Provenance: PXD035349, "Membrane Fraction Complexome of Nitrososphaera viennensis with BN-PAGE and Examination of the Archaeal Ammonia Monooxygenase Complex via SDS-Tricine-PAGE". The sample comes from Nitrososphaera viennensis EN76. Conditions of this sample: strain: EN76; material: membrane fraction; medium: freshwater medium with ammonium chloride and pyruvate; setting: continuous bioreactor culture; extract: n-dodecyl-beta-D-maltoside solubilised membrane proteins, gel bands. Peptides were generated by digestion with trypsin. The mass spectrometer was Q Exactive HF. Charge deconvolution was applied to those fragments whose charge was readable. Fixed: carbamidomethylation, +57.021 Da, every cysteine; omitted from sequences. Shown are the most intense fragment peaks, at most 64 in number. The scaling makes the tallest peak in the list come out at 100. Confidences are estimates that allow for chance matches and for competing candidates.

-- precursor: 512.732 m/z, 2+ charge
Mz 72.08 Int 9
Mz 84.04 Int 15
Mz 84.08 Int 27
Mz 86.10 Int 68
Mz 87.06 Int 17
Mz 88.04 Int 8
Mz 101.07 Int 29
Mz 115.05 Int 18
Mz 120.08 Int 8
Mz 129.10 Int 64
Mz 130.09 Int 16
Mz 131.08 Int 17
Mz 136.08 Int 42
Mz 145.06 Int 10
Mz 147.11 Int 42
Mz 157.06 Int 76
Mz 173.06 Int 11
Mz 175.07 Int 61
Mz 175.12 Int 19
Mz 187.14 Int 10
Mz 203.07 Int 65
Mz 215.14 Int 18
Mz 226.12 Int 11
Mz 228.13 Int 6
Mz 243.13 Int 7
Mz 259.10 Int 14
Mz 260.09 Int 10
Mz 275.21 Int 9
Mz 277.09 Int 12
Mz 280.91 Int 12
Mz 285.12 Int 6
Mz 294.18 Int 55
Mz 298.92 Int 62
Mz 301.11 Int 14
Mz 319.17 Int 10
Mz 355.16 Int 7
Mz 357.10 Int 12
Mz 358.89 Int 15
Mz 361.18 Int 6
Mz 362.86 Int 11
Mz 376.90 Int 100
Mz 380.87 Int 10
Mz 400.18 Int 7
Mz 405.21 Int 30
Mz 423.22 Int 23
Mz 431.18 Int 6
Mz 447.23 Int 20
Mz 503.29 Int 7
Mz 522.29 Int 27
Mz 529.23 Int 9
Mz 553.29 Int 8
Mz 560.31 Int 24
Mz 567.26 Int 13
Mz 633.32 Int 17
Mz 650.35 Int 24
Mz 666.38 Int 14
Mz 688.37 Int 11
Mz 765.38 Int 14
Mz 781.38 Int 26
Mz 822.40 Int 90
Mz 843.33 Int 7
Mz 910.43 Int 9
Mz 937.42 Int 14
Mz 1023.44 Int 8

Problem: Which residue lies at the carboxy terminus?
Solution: Lysine (K)

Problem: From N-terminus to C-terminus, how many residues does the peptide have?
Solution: 9 amino acid residues.

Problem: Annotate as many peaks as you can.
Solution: 72.08 immonium V; 84.04 immonium E-H2O; 84.08 immonium K-NH3; 88.04 immonium D; 101.07 immonium Q; 120.08 immonium F; 129.10 y1-H2O; 130.09 y1-NH3; 147.11 y1; 175.07 a2; 203.07 b2; 260.09 b3; 294.18 y2; 301.11 internal GDQ; 357.10 b4-H2O; 400.18 internal GDQV; 405.21 y3-H2O; 423.22 y3; 522.29 y4; 633.32 y5-NH3; 650.35 y5; 765.38 y6; 822.40 y7; 937.42 y8

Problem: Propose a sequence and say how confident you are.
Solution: SDGDQVEFK
Confidence in the match: 99%
Also possible: nothing close